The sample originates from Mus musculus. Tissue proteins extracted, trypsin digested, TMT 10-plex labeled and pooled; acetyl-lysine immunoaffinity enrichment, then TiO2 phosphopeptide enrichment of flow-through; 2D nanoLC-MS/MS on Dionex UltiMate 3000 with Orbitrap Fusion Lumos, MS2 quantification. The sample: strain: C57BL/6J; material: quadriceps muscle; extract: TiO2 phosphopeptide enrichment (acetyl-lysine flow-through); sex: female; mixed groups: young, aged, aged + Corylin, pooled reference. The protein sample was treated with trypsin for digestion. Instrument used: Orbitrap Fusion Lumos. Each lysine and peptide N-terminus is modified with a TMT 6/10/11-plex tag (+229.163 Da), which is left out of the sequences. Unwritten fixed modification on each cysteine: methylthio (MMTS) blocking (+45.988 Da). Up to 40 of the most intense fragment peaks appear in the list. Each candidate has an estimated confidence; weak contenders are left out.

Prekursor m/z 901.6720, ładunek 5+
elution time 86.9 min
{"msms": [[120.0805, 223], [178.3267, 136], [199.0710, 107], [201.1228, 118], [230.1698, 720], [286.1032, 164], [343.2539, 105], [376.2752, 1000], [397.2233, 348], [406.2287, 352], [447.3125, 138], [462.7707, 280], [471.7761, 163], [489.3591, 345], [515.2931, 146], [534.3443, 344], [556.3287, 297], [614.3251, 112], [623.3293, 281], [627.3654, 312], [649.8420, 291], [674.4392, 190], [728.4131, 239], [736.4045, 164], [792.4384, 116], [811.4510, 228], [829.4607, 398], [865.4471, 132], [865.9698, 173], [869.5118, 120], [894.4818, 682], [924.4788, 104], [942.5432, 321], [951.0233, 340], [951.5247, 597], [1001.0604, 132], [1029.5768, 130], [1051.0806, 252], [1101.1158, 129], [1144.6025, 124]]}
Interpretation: TGPAATTLSDTAAAESLVDSSEVTVIGFFKDVESDSAK
ID confidence: high, 90%
PTMs: only the fixed ones
Calculated monoisotopic mass: 4503.3365 Da
Precursor mass error: -2.8 ppm
Cleavages seen: 17 of 37
Organism: Mus musculus
Matched peaks: 120.0805 is imm F, 201.1228 is internal LS, 230.1698 is intact tag, 376.2752 is y(1), 447.3125 is y(2), 534.3443 is y(3), 556.3287 is b(4), 627.3654 is b(5), 728.4131 is b(6), 736.4045 is y(5), 792.4384 is y(10)^2+, 811.4510 is b(7)-18, 829.4607 is b(7), 865.4471 is y(6), 865.9698 is y(11)^2+, 894.4818 is y(12)^2+, 942.5432 is b(8), 951.0233 is y(13)^2+, 951.5247 is y(13)^2+ iso1, 1029.5768 is b(9), 1051.0806 is y(15)^2+, 1144.6025 is b(10)